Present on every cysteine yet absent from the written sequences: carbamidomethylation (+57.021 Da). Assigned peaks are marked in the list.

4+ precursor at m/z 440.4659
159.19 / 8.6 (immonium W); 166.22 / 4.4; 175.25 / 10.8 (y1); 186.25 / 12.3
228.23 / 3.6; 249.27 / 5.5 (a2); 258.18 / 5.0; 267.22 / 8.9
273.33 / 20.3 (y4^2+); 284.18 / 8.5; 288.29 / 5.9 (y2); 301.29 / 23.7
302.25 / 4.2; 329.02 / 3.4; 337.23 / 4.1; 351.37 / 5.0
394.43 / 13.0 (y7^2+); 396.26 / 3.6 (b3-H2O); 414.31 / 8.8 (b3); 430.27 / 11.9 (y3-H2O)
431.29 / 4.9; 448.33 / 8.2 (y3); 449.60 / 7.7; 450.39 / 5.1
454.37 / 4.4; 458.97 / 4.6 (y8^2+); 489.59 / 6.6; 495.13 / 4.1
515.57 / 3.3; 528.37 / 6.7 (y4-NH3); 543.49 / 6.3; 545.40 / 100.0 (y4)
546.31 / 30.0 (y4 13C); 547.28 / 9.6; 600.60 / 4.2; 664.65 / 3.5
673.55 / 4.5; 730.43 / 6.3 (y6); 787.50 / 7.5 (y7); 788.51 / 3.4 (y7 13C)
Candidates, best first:
#1 IYHEWNEGGKPCLR (confidence 99%)
Modifications: only the fixed ones; Formula: C78H115N23O22S; Mass error: +2.1 ppm; Explained intensity: 63%; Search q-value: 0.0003; Protein: Acetyl-CoA carboxylase, putative (Tb08.10K10.720, Q57YR7); Organism: Trypanosoma brucei; Neutral mass: 1757.834 Da; Residues whose order the peaks leave open: I1-H3, E4-N6, G9-K10

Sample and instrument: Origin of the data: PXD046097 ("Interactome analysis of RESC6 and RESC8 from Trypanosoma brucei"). The sample was sourced from Trypanosoma brucei. Sample conditions: strain: procyclic form 29-13; material: mitochondrial extract; extract: streptavidin pulldown of biotinylated proteins; genotype: RESC6-TurboID, RESC14 RNAi. The proteins had been digested by trypsin. Acquisition: HCD on Orbitrap Fusion Lumos. The fragment scans are low resolution (about ±0.5 m/z).